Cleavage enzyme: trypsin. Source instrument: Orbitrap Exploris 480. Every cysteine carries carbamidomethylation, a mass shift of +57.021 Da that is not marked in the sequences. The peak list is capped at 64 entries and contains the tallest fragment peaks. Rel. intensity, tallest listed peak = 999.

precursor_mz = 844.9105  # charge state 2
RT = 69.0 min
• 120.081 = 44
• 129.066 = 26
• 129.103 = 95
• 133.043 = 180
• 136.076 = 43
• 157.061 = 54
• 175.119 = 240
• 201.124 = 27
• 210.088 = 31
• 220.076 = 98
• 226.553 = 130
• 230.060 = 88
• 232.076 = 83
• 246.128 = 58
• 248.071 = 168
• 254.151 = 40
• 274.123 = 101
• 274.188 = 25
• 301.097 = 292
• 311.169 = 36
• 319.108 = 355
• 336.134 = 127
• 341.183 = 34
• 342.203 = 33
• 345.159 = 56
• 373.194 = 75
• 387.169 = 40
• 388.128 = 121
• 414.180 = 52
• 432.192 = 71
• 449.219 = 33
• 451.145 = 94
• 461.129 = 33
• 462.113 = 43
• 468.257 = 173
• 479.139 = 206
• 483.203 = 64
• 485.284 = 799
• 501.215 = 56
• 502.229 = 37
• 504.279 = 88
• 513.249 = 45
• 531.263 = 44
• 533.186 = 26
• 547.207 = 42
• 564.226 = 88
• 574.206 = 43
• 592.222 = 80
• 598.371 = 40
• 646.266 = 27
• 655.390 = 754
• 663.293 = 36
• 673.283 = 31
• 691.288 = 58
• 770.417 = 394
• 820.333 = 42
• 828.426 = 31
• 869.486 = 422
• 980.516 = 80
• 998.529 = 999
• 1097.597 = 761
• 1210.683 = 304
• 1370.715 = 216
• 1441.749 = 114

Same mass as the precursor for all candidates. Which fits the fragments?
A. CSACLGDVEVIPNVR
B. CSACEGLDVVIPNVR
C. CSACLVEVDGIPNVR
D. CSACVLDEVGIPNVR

Answer: C (CSACLVEVDGIPNVR).

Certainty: confident
Annotated peaks: a1+ = 133.043, y1+ = 175.119, a2+ = 220.076, b2-H2O+ = 230.060, int. AC = 232.076, int. CL-CO = 246.128, b2+ = 248.071, int. CL = 274.123, y2+ = 274.188, b3-H2O+ = 301.097, b3+ = 319.108, int. LVE = 342.203, int. ACL = 345.159, int. CLV = 373.194, int. SACL = 432.192, a4+ = 451.145, b4-H2O+ = 461.129, y4-NH3+ = 468.257, b4+ = 479.139, y4+ = 485.284, a5+ = 564.226, b5-H2O+ = 574.206, b5+ = 592.222, y5+ = 598.371, y6+ = 655.390, a6+ = 663.293, b6-H2O+ = 673.283, b6+ = 691.288, y7+ = 770.417, b7+ = 820.333, y8+ = 869.486, y9-H2O+ = 980.516, y9+ = 998.529, y10+ = 1097.597, y11+ = 1210.683, y12+ = 1370.715, y13+ = 1441.749